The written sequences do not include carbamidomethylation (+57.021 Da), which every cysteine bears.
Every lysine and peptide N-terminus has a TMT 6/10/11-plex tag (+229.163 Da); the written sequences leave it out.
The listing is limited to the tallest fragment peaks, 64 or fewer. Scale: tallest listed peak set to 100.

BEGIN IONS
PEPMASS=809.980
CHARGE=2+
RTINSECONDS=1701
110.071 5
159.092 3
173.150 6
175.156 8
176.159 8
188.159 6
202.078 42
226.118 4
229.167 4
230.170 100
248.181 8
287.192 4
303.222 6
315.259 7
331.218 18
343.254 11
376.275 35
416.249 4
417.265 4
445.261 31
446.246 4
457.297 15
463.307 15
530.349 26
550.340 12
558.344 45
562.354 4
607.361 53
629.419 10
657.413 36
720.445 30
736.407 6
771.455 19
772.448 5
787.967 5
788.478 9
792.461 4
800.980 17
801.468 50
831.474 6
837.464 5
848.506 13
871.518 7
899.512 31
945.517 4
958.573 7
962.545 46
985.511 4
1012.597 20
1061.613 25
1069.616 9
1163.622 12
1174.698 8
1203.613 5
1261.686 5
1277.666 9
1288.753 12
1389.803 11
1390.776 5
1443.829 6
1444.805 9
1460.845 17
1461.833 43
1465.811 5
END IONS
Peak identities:
| m/z | ion |
|---|---|
| 376.275 | y1 +K |
| 463.307 | y2 +S |
| 550.340 | y3 +S |
| 607.361 | y4 +G |
| 720.445 | y5 +L |
| 848.506 | y6 +Q |
| 962.545 | y7 +N |
| 1061.613 | y8 +V |
| 1174.698 | y9 +L |
| 1288.753 | y10 +N |
| 331.218 | b1 +T |
| 445.261 | b2 +N |
| 558.344 | b3 +L |
| 657.413 | b4 +V |
| 771.455 | b5 +N |
| 899.512 | b6 +Q |
| 1012.597 | b7 +L |
| 1069.616 | b8 +G |
| 831.474 | y6-NH3 |
| 945.517 | y7-NH3 |
| 303.222 | a1 |
| 417.265 | a2 |
| 530.349 | a3 |
| 629.419 | a4 |
| 871.518 | a6 |
| 800.980 | prec-H2O^2 |
| 801.468 | prec-NH3^2 |
| 230.170 | cleaved tag |
Interpretation: TNLVNQLGSSK
Assignment confidence: 0.99
Elemental formula: C64[13C]8H125N17[15N]2O22
Calculated monoisotopic mass: 1617.9456 Da
Intensity explained: 69%
Bond coverage: 10 of 10
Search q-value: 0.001

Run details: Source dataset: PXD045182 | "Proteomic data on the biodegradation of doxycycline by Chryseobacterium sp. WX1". The sample is from Chryseobacterium sp. P567. A doxycycline-degrading bacterium, Chryseobacterium sp. WX1, was studied to understand the molecular basis of doxycycline degradation. Cells were grown in triplicate in degradation medium with or without doxycycline (50 mg/L) for 24 h, and proteomes were compared by TMT-labelled quantitative proteomics, with the pooled TMT sample fractionated into 14 runs. Experimental condition: strain: WX1; material: cells; time: 24 h; medium: doxycycline degradation medium. Protease: trypsin. Which instrument and fragmentation? Orbitrap Exploris 480 and HCD.